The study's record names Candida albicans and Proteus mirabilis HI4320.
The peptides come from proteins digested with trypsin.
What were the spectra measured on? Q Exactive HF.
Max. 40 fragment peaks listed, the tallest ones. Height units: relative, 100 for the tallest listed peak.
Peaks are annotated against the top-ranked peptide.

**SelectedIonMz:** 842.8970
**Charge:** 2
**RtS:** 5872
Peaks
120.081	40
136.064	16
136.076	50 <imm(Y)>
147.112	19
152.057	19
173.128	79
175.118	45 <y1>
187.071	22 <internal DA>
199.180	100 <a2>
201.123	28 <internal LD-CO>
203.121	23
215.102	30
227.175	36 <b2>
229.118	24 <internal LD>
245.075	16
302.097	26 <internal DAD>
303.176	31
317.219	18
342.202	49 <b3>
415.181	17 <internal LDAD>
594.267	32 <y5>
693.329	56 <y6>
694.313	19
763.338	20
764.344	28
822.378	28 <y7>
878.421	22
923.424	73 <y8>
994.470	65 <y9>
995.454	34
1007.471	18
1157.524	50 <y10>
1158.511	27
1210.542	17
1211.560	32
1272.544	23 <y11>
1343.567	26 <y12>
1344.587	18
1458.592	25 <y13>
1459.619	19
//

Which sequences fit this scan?
ILDADYATEVSNMSR
Certainty: almost certain, 99%

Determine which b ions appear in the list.
b2 and b3.

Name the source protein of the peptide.
Flagellin 1 (fliC1, P42272, Proteus mirabilis), residues 324 to 338; the same sequence is also encoded elsewhere (other genes: 2).